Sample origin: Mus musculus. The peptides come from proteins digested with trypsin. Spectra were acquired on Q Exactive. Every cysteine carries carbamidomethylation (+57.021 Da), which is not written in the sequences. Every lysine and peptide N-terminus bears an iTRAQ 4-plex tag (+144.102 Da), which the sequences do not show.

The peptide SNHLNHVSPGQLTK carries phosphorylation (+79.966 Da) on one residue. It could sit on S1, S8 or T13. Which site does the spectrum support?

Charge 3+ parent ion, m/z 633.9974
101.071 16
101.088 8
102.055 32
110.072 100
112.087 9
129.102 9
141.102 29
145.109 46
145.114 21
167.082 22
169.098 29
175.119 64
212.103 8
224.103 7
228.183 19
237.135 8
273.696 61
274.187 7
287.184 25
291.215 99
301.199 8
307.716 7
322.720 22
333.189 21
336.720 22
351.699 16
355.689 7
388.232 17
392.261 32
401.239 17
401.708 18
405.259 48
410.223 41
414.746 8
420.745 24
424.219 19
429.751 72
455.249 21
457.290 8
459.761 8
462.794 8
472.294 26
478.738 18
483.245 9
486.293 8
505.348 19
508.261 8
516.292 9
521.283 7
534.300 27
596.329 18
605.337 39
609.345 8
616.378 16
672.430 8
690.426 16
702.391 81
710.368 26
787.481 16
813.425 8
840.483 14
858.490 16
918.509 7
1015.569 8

On the basis of y2 at 392.261, y3 at 505.348 and y5 at 690.426, the site that fits is S8, not T13. b6^2+ at 424.219, b4 at 596.329 and b5 at 710.368 can be matched with the modification on S8, but not with it on S1. The modification is placed on S8, which gives SNHLNHVS[Phospho]PGQLTK.

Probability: 0.95
Fragment assignments:
| m/z | ion |
|---|---|
| 101.07 | immonium Q |
| 110.07 | immonium H |
| 145.11 | intact tag |
| 274.19 | y1-NH3 |
| 291.22 | y1 |
| 355.69 | b5^2+ |
| 392.26 | y2 |
| 424.22 | b6^2+ |
| 455.25 | a3 |
| 483.25 | b3 |
| 505.35 | y3 |
| 508.26 | b8-H3PO4^2+ |
| 596.33 | b4 |
| 616.38 | y4-NH3 |
| 690.43 | y5 |
| 710.37 | b5 |
| 787.48 | y6 |